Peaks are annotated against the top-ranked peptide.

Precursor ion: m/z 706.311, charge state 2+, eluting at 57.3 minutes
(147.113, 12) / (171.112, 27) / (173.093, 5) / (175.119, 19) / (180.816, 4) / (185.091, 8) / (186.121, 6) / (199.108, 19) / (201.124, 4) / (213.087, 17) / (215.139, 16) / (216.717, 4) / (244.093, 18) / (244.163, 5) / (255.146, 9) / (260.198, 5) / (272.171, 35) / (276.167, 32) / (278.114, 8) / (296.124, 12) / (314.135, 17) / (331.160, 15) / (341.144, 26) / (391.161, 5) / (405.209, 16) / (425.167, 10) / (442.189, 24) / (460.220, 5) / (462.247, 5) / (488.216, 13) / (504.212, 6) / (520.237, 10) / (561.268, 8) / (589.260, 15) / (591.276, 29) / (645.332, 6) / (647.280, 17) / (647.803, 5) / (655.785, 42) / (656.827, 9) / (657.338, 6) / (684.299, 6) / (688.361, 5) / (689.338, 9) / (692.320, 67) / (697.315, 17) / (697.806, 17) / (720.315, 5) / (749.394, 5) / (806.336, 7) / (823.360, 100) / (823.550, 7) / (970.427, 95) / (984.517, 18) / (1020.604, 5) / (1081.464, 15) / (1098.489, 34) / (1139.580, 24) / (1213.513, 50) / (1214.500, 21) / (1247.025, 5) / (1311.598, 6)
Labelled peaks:
| m/z | ion |
|---|---|
| 175.119 | y1+ +R |
| 276.167 | y2+ +T |
| 405.209 | y3+ +E |
| 520.237 | y4+ +D |
| 591.276 | y5+ +A |
| 692.320 | y6+ +T |
| 823.360 | y7+ +M |
| 970.427 | y8+ +F |
| 1098.489 | y9+ +Q |
| 1213.513 | y10+ +D |
| 655.785 | y11++ +P |
| 199.108 | b2+ +TP |
| 314.135 | b3+ +D |
| 442.189 | b4+ +Q |
| 589.260 | b5+ +F |
| 806.336 | y7-NH3+ |
| 1081.464 | y9-NH3+ |
| 647.280 | y11-NH3++ |
| 296.124 | b3-H2O+ |
| 425.167 | b4-NH3+ |
| 171.112 | a2+ |
| 561.268 | a5+ |
| 697.315 | p-H2O++ |
| 697.806 | p-NH3++ |
| 173.093 | int. TA |
| 185.091 | int. PD-CO |
| 213.087 | int. PD |
| 244.093 | int. DQ |
| 341.144 | int. PDQ |
| 391.161 | int. DQF |
| 488.216 | int. PDQF |
Possible peptides: {"TPDQFMTADETR": "confident"}
Calculated monoisotopic mass: 1410.6085 Da
Neutral mass: 1410.607 Da

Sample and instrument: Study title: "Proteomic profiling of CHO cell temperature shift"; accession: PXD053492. The origin of the sample is Cricetulus griseus. Sample conditions: strain: CHO-K1 (monoclonal antibody producing); material: cells; medium: SFM-II; treatment: temperature shift to 31 °C. The digesting enzyme was trypsin. Spectra were recorded on Orbitrap Eclipse using HCD fragmentation.